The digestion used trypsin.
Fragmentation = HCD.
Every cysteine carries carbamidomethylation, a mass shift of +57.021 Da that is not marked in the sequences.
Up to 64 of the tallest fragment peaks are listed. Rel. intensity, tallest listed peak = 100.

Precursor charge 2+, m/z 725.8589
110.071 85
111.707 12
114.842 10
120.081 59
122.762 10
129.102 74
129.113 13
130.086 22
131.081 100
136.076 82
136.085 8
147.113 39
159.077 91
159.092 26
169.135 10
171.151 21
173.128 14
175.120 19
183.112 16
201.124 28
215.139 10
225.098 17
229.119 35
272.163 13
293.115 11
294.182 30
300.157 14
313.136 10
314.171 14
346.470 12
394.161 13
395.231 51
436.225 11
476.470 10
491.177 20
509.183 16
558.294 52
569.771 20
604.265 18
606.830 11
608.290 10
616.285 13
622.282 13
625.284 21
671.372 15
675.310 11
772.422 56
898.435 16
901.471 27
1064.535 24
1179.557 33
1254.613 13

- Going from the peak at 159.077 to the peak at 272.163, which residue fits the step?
  Observed 113.086, residue mass 113.084, matched to leucine or isoleucine (L/I).

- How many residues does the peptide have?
  It contains 12 residues.

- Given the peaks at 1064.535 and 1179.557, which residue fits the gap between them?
  The match is aspartate (D): gap 115.022, residue mass 115.027.

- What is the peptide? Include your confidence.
  SALDYETLYTFK
Assignment confidence: 0.99

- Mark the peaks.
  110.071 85 none
111.707 12 none
114.842 10 none
120.081 59 imm F
122.762 10 none
129.102 74 y1-H2O
129.113 13 none
130.086 22 y1-NH3
131.081 100 a2
136.076 82 imm Y
136.085 8 none
147.113 39 y1
159.077 91 b2
159.092 26 none
169.135 10 none
171.151 21 none
173.128 14 none
175.120 19 none
183.112 16 none
201.124 28 internal LD-CO
215.139 10 internal TL
225.098 17 none
229.119 35 internal LD
272.163 13 b3
293.115 11 internal YE
294.182 30 y2
300.157 14 internal ALD
313.136 10 none
314.171 14 none
346.470 12 none
394.161 13 internal YET
395.231 51 y3
436.225 11 none
476.470 10 none
491.177 20 none
509.183 16 none
558.294 52 y4
569.771 20 none
604.265 18 none
606.830 11 none
608.290 10 none
616.285 13 none
622.282 13 none
625.284 21 none
671.372 15 y5
675.310 11 none
772.422 56 y6
898.435 16 none
901.471 27 y7
1064.535 24 y8
1179.557 33 y9
1254.613 13 none

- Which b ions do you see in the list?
  b2 and b3.

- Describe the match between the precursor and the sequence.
  The calculated value is m/z 725.8587, and the resulting error is +0.3 ppm.

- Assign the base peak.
  Ion: a2. m/z: 131.081. Corresponds to the first 2 residues (SA), charge 1+, minus CO.